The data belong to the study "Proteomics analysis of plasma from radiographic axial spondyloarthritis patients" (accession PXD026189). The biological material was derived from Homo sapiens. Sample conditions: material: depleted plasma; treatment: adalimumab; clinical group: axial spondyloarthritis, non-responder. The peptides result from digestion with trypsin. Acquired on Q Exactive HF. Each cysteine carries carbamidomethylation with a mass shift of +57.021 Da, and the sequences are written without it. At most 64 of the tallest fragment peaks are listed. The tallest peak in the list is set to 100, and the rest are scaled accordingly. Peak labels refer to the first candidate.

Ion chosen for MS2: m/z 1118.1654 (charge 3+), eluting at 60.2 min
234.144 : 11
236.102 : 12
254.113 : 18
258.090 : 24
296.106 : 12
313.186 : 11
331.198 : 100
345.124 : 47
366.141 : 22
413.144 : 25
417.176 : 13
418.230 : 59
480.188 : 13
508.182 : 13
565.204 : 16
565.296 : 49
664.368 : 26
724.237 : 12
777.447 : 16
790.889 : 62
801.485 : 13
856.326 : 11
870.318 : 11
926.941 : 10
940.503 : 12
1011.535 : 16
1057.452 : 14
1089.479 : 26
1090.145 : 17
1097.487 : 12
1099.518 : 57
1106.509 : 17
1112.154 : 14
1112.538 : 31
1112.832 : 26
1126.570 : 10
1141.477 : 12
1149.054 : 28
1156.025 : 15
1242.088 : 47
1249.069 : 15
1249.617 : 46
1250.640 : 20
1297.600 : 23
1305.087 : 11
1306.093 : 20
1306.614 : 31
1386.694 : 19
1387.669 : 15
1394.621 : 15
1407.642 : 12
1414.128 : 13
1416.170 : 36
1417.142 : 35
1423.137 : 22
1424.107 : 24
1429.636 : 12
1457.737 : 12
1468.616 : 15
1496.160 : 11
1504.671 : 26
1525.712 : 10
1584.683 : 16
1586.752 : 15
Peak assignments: 234.14: y2+ +SK, 331.20: y3+ +P, 418.23: y4+ +S, 565.30: y5+ +F, 664.37: y6+ +V, 777.45: y7+ +L, 940.50: y8+ +Y, 1011.54: y9+ +A, 1386.69: y12+ +HHT, 1457.74: y13+ +A, 926.94: y16++ +HEE, 1106.51: y19++ +SE[+14.0157]E, 1156.03: y20++ +V, 1249.07: y21++ +W, 1423.14: y24++ +GYQ, 1504.67: y25++ +Y, 1584.68: y26++ +C, 345.12: b3+ +SPC, 508.18: b4+ +Y, 565.20: b5+ +G, 856.33: b7+ +YQ, 1141.48: b9+ +WV, 1394.62: b23++, 313.19: y3-H2O+, 1097.49: y19-H2O++, 1414.13: y24-H2O++, 1496.16: y25-NH3++, 480.19: a4+, 1112.15: parent-H2O+++, 258.09: PC internal
Plausible peptides:
1) SPCYGYQWVSE[+14.0157]EHEEAHHTAYLVFSPSK (confidence 40%)
2) SPCYGYQWVSEE[+14.0157]HEEAHHTAYLVFSPSK (confidence 40%)
3) SPCYGYQWVSEEHE[+14.0157]EAHHTAYLVFSPSK (confidence 5%)
4) SPCYGYQWVSEEHEE[+14.0157]AHHTAYLVFSPSK (confidence 5%)
Protein match: Alpha-2-macroglobulin (A2M, P01023); Measured neutral mass: 3351.474 Da